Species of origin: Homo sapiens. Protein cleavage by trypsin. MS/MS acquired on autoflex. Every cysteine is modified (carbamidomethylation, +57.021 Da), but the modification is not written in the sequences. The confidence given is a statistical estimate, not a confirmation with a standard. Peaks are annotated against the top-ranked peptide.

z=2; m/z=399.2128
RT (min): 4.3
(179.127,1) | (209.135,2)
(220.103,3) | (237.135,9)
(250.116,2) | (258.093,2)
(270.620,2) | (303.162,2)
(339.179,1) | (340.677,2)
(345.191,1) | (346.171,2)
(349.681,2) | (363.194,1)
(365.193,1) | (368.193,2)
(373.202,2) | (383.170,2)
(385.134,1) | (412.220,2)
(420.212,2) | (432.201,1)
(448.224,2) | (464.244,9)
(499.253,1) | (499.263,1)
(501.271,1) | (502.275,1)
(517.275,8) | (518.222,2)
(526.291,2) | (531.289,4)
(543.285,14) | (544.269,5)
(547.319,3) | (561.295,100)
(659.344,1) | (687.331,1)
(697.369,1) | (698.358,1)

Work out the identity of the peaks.
y3 at 363.194, y4 at 464.244, y5 at 561.295, y6 at 698.358, y6 2+ at 349.681, b2 at 237.135, y3-H2O at 345.191, y3-NH3 at 346.171, y5-H2O at 543.285, y5-NH3 at 544.269, y6-H2O 2+ at 340.677

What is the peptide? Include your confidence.
  VHPTSTR - 99%